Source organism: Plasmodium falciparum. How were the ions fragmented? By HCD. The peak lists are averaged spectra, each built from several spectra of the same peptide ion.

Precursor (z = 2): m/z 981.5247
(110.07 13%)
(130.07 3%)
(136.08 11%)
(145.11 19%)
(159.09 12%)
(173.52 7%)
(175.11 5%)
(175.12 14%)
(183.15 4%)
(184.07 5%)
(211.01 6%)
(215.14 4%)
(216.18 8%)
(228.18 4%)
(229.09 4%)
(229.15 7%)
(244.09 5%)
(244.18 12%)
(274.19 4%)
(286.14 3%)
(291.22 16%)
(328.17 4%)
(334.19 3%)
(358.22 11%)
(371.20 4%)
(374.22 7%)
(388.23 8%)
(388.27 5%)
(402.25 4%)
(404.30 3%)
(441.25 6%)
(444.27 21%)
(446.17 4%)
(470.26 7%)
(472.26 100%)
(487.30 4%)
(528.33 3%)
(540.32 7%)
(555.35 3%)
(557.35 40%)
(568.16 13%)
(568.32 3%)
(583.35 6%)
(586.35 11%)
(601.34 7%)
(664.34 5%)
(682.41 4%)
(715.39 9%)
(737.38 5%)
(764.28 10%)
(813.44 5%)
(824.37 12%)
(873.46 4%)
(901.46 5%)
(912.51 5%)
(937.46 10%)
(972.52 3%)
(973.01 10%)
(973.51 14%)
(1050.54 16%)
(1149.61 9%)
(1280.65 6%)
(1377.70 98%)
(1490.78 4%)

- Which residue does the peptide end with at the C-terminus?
  It is arginine (R).

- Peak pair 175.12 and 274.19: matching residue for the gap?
  Here the gap is 99.07, a match for valine (V) with its residue mass of 99.07.

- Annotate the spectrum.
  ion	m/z
y(1)	175.12
y(2)	274.19
y(3)	388.23
y(5)	664.34
y(6)	824.37
y(7)	937.46
y(8)	1050.54
y(9)	1149.61
y(10)	1280.65
y(11)	1377.70
y(12)	1490.78
b(1)	244.18
b(2)	358.22
b(3)	472.26
b(5)	682.41
b(6)	813.44
b(7)	912.51
y(3)-NH3	371.20
b(4)-NH3	568.32
a(1)	216.18
a(3)	444.27
precursor-H2O^2	972.52
precursor-NH3^2	973.01
int. NN	229.09
int. EN	244.09
int. PMV	328.17
int. LPMV	441.25
tag ion	145.11
precursor-NH3^2 iso1	973.51

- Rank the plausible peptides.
  [+144.1021]-VNNLPMVLIC[+57.0215]FENVR
Reliability: near certain, 99%

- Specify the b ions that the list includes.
  b1, b2, b3, b5, b6 and b7.

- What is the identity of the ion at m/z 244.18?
  Peak at m/z 244.18, assigned b(1): the first residue (V), charge 1+.